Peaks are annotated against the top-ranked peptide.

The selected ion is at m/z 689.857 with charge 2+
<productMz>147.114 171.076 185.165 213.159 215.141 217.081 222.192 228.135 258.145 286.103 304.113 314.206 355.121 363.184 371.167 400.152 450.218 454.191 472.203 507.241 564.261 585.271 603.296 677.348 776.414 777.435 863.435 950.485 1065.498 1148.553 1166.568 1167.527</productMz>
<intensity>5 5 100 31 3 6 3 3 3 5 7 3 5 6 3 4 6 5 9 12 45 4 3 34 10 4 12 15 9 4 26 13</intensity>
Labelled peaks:
- y1, 147.114
- y3, 363.184
- y4, 450.218
- y5, 507.241
- y6, 564.261
- y7, 677.348
- y8, 776.414
- y9, 863.435
- y10, 950.485
- y11, 1065.498
- y12, 1166.568
- b2, 213.159
- b3, 314.206
- b6, 603.296
- y2-H2O, 258.145
- y12-H2O, 1148.553
- a2, 185.165
- int(TD), 217.081
- int(IGG), 228.135
- int(TDS-H2O), 286.103
- int(TDS), 304.113
Candidates:
- VITDSSVIGGSSEK - 0.99
Calculated monoisotopic mass: 1377.6987 Da | Explained intensity: 85% | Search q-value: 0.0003 | Source protein: Glycosyl transferase, group 2 family protein (cps2F, A0A0H2ZPF7) | Residues: 64-77 | Protein's organism: Streptococcus pneumoniae | Precursor neutral mass: 1377.699 Da

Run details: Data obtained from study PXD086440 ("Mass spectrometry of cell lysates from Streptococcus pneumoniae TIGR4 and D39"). The study's record names Streptococcus pneumoniae TIGR4 and Streptococcus pneumoniae D39. Sample conditions: strain: D39; genotype: wild type; material: cell lysate; extract: size-exclusion fractions 4-5, >10 kDa, SDS-PAGE band. Proteins were cut into peptides with trypsin. Fragment spectra were generated by HCD and measured on Q Exactive HF.